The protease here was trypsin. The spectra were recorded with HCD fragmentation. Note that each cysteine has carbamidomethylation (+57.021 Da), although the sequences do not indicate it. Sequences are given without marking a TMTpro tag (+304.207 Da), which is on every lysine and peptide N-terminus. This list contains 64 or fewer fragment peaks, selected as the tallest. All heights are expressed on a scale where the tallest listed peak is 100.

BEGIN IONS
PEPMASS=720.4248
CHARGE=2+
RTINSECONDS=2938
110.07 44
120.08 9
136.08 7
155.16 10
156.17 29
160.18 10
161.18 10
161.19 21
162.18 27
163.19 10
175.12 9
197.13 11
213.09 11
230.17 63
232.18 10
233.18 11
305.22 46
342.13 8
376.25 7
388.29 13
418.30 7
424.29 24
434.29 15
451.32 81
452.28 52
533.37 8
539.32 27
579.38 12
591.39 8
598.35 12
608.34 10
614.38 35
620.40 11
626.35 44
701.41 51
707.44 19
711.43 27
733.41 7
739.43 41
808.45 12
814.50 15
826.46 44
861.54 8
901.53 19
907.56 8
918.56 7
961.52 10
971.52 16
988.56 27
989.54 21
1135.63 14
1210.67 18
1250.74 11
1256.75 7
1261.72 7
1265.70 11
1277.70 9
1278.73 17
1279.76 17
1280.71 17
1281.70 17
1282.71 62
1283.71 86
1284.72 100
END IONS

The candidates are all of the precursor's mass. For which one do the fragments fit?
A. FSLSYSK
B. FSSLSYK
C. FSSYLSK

Option B.

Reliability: 99%
Fragment annotation:
451.32 y1
614.38 y2
701.41 y3
814.50 y4
901.53 y5
988.56 y6
452.28 b1
539.32 b2
626.35 b3
739.43 b4
826.46 b5
434.29 y1-NH3
608.34 b3-H2O
808.45 b5-H2O
971.52 b6-H2O
424.29 a1
598.35 a3
711.43 a4
120.08 imm. F
136.08 imm. Y
305.22 whole tag